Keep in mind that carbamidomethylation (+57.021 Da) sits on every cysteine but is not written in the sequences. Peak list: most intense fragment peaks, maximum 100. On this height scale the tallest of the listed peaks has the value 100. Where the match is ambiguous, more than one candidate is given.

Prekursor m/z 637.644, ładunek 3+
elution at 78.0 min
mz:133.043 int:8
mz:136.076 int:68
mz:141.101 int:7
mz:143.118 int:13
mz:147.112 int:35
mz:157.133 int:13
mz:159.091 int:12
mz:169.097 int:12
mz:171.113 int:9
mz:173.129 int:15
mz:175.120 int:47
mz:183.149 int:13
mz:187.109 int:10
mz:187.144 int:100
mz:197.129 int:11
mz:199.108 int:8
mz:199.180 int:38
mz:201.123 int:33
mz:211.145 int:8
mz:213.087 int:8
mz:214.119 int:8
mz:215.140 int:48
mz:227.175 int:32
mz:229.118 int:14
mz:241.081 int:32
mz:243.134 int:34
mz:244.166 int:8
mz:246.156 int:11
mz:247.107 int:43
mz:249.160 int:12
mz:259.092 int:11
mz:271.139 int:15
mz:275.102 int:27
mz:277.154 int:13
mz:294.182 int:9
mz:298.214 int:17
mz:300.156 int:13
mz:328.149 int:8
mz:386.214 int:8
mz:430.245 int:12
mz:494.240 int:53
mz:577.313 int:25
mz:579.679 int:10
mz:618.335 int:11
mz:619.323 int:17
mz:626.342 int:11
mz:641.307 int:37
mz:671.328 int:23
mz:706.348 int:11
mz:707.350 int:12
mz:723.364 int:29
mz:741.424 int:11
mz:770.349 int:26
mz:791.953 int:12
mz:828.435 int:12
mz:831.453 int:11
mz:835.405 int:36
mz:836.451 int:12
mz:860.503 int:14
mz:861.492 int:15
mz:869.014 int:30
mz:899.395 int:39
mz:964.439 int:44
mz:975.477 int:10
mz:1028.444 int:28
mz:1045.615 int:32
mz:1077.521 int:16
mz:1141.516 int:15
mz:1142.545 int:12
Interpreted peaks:
  175.120 y1 +R
  246.156 y2 +A
  494.240 y4 +TM[+15.9949]
  641.307 y5 +F
  770.349 y6 +E
  899.395 y7 +E
  1028.444 y8 +E
  1141.516 y9 +I
  215.140 b2 +TL
  671.328 b7
  430.245 y4-CH4SO
  577.313 y5-CH4SO
  706.348 y6-CH4SO
  964.439 y8-CH4SO
  1077.521 y9-CH4SO
  197.129 b2-H2O
  187.144 a2
  271.139 VNG internal
  300.156 LAD internal
ID: TLADVNGVIEEEFTM[+15.9949]AR, 99%
PTMs: oxidation on M15; Formula: C81H131N21O30S; Theoretical neutral mass: 1909.9091 Da; Matched intensity: 39%; Observed mass: 1909.910 Da; Residues whose order the peaks leave open: T1-L2, A3-G7, T14-M15

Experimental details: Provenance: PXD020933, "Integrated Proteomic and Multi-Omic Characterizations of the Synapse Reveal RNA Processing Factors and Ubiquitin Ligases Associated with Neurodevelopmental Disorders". The study's record names Homo sapiens and Mus musculus. The study maps the composition of the excitatory synapse by proteomics of postsynaptic density (PSD) preparations from human iPSC-derived induced neurons and third-trimester fetal human cortex. It also maps the interactors of the neurodevelopmental disorder proteins CUL3 and DDX3X by immunoprecipitation from adult mouse cortex, with IgG as control. Conditions of this sample: strain: hiPSC-derived induced neurons; material: induced neurons; time: 3 weeks; extract: postsynaptic density fraction. Digestion protease: trypsin. Note that the data were acquired on Q Exactive with HCD fragmentation.